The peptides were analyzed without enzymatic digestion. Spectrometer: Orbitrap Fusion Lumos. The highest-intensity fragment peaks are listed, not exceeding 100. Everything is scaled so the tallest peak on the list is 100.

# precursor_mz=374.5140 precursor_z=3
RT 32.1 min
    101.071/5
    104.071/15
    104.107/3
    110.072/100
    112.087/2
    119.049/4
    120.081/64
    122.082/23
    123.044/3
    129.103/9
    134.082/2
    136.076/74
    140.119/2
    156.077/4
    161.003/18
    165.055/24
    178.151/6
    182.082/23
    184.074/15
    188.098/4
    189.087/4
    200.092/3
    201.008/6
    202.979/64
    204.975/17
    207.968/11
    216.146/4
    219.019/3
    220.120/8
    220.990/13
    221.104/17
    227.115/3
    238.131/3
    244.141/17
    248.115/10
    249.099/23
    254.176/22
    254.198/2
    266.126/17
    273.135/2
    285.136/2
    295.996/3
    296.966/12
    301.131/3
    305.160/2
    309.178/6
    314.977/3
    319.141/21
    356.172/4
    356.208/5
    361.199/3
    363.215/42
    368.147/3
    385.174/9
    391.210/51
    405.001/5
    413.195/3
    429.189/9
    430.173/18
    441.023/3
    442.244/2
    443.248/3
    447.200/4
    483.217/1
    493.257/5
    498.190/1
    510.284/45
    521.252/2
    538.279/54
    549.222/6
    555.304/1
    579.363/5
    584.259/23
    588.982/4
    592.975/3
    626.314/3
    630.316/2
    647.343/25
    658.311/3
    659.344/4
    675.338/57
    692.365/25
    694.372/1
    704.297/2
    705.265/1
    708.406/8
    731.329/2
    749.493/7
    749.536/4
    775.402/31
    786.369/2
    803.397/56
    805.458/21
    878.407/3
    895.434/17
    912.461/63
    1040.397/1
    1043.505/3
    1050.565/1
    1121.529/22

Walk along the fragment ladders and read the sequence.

The precursor at m/z 374.5140 with charge 3+ has a neutral mass of 1120.520 Da.

Starting from water plus a proton (19.018), the y series reads from the C-terminus:
y1 182.082: +163.064 = Y
y2 319.141: +137.059 = H
y3 447.200: +128.059 = Q
y4 584.259: +137.059 = H
y5 731.329: +147.070 = F
Beyond the last y ion, up to the whole peptide (MH+): 390.20 = an open gap

In the b series, reading runs from the N-terminus and begins at a proton (1.007):
b2 244.141: +243.134 = perhaps D + K, or R + S (order unknown)
b3 391.210: +147.069 = F
b4 538.279: +147.069 = F
b5 675.338: +137.059 = H
b6 803.397: +128.059 = Q
The whole peptide (MH+ - H2O) lies 300.12 above the last b ion, matching perhaps H + Y, or N + W (order unknown)

These singly charged ions give only part of the sequence: {243.134}FFHQHY.

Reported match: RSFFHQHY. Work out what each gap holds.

RS accounts for the 243.134 gap (calc. 243.133).
The whole peptide comes to 1120.520 Da, against 1120.520 measured.

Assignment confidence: 99%
What each peak is: 101.071 = imm Q, 110.072 = imm H, 112.087 = imm R-NH3, 120.081 = imm F, 136.076 = imm Y, 182.082 = y1, 216.146 = a2, 227.115 = b2-NH3, 238.131 = int(HQ-CO), 244.141 = b2, 266.126 = int(HQ), 285.136 = int(FH), 301.131 = y2-H2O, 319.141 = y2, 363.215 = a3, 391.210 = b3, 413.195 = int(FHQ), 429.189 = y3-H2O, 430.173 = y3-NH3, 447.200 = y3, 483.217 = y7²⁺, 510.284 = a4, 521.252 = b4-NH3, 538.279 = b4, 584.259 = y4, 647.343 = a5, 658.311 = b5-NH3, 675.338 = b5, 731.329 = y5, 775.402 = a6, 786.369 = b6-NH3, 803.397 = b6, 1121.529 = precursor